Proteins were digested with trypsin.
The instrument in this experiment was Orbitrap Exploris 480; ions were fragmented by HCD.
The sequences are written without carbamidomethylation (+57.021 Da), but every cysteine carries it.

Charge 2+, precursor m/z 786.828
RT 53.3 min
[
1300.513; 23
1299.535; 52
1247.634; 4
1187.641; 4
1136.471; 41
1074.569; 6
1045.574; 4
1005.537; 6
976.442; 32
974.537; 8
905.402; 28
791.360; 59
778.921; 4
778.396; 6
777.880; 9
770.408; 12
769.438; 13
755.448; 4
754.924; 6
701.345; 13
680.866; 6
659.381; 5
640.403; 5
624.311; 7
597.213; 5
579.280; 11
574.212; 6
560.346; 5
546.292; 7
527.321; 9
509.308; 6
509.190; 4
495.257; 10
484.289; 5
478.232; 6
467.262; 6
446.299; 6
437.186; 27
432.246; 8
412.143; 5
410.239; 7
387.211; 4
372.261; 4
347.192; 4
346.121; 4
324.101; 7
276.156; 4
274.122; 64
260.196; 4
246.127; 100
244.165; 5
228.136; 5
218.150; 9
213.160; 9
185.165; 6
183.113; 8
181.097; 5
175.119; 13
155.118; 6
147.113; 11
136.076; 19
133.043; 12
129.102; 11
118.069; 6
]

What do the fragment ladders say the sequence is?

For the precursor at m/z 786.828 in charge state 2+, the neutral mass is 1571.641 Da.

y ladder, starting at 19.018 for water plus a proton, read from the C-terminus:
y1 147.113: +128.095 = K
y2 218.150: +71.037 = A
y3 347.192: +129.042 = E
y4 478.232: +131.040 = M
y5 579.280: +101.048 = T
y7 791.360: +212.080 = a gap (could be D + P, in either order)
y8 905.402: +114.042 = N
y9 976.442: +71.040 = A
y10 1136.471: +160.029 = C(+57.02)
y11 1299.535: +163.064 = Y
Taking the last y ion from MH+ leaves 273.11 = a gap (could be C(+57.02) + L/I, or S + W, in either order)

b series read N-terminus first; origin at a proton (1.007):
b2 274.122: +273.115 = a gap (could be C(+57.02) + L/I, or S + W, in either order)
b3 437.186: +163.064 = Y
b4 597.213: +160.027 = C(+57.02)

These steps get as far as [273.115]YCAN[212.080]TMEAK, leaving the gaps open.

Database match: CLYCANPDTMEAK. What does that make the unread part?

273.115: C(cam)L, 273.115 by calculation
212.080: PD, 212.080 by calculation
Calculated mass 1571.642 Da; observed 1571.641 Da.

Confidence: almost certain, 99%
Marked peaks:
* 129.102 = y1-H2O
* 133.043 = a1
* 136.076 = immonium Y
* 147.113 = y1
* 218.150 = y2
* 246.127 = a2
* 274.122 = b2
* 324.101 = int. YC
* 346.121 = int. CAN
* 347.192 = y3
* 437.186 = b3
* 478.232 = y4
* 579.280 = y5
* 597.213 = b4
* 791.360 = y7
* 905.402 = y8
* 976.442 = y9
* 1136.471 = y10
* 1299.535 = y11